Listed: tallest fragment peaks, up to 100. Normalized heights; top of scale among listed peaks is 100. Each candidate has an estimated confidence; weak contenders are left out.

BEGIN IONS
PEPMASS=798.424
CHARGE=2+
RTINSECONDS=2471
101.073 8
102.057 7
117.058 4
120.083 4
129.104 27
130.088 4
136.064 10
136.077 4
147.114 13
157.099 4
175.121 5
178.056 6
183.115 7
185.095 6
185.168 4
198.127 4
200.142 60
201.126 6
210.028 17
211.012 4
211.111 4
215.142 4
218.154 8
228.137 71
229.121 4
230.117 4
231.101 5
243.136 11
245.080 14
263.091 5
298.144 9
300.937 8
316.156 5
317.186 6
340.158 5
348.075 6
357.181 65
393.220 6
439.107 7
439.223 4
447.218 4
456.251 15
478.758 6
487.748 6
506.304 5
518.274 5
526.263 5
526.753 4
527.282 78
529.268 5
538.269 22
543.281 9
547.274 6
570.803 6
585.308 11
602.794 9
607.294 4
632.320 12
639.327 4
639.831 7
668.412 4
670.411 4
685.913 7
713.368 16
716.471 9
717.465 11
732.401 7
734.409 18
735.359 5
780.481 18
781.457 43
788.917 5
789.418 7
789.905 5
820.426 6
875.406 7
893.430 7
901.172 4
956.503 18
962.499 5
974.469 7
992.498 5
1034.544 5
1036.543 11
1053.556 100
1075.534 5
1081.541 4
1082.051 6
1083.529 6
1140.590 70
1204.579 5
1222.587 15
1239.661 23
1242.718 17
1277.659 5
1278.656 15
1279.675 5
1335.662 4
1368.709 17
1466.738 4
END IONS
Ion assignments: {"imm. Q": 101.073, "imm. E": 102.057, "internal SP-CO": 157.099, "y1": 175.121, "internal SP": 185.095, "a2": 200.142, "internal EV-CO": 201.126, "b2-NH3": 211.111, "internal IE-CO": 215.142, "b2": 228.137, "internal EV": 229.121, "internal IE": 243.136, "internal EVS-H2O": 298.144, "internal EVS": 316.156, "b3-NH3": 340.158, "b3": 357.181, "b4-NH3": 439.223, "b4": 456.251, "y8^2": 478.758, "y4": 518.274, "b5-NH3": 526.263, "y9^2": 527.282, "b5": 543.281, "y10^2": 570.803, "y5": 632.320, "p-H2O^2": 789.418, "p-NH3^2": 789.905, "y8": 956.503, "y9": 1053.556, "y10": 1140.590, "y11": 1239.661, "y12": 1368.709}
Peptide: NIEVSPPNINQSQR (prob. 0.99)
Chemical formula: C66H110N22O24; Explained intensity: 54%; Cleavages seen: 8 of 13; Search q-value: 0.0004; Neutral mass: 1594.833 Da; Order taken from the database: N1-I2, P7-I9, Q11-Q13

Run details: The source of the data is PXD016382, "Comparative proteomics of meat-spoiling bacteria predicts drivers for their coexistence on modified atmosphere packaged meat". Sample details: material: bacterial cells; medium: meat simulation medium; time: exponential growth phase. The sample was digested using trypsin. Peptides were fragmented with HCD and the spectra were recorded on Q Exactive HF-X.